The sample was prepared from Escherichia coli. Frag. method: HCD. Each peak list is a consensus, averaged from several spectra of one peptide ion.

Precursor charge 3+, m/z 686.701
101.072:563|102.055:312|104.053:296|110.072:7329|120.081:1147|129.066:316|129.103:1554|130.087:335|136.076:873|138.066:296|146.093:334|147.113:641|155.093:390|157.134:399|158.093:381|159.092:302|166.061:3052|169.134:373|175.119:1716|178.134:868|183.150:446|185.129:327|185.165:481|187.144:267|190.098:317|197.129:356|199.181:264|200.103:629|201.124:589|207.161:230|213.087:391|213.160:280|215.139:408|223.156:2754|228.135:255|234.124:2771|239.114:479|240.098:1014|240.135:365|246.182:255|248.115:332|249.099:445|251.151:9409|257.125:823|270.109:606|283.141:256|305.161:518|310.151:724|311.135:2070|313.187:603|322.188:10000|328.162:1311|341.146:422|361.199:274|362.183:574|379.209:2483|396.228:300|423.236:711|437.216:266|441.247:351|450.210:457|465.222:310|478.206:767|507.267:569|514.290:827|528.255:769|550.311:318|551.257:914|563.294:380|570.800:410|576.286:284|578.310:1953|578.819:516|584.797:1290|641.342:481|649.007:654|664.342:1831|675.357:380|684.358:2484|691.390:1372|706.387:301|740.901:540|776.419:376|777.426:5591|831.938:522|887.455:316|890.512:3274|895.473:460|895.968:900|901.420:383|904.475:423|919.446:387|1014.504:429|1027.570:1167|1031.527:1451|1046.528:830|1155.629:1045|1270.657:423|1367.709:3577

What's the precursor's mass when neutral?
Neutral mass = 3 × (m/z − 1.00728) = 2057.081 Da.

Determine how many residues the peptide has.
18 residues long.

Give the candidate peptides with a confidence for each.
LHQQALPDGAHILINDFR
Confidence in the match: 0.99

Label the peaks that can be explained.
- imm Q, 101.072
- imm H, 110.072
- imm F, 120.081
- internal GA, 129.066
- internal AL-CO, 157.134
- y1-NH3, 158.093
- y1, 175.119
- internal AL, 185.129
- internal QA, 200.103
- internal PD, 213.087
- a2, 223.156
- internal IN, 228.135
- b2, 251.151
- internal QQ, 257.125
- internal PDG, 270.109
- y2-NH3, 305.161
- internal QAL, 313.187
- y2, 322.188
- internal QQA, 328.162
- internal PDGA, 341.146
- b3-H2O, 361.199
- b3-NH3, 362.183
- b3, 379.209
- y3, 437.216
- internal QQAL, 441.247
- internal HQQA, 465.222
- internal PDGAH, 478.206
- b4, 507.267
- y8^2+, 514.290
- a5, 550.311
- y4, 551.257
- b11-NH3^2+, 576.286
- b5, 578.310
- b11^2+, 584.797
- b12^2+, 641.342
- y17^3+, 649.007
- y5, 664.342
- y12-H2O^2+, 675.357
- y12^2+, 684.358
- b6, 691.390
- y13^2+, 740.901
- y14^2+, 776.419
- y6, 777.426
- y15-NH3^2+, 831.938
- y7, 890.512
- y16-H2O^2+, 895.473
- y16-NH3^2+, 895.968
- y16^2+, 904.475
- b10-NH3, 1014.504
- y8, 1027.570
- b10, 1031.527
- y10, 1155.629
- y11, 1270.657
- y12, 1367.709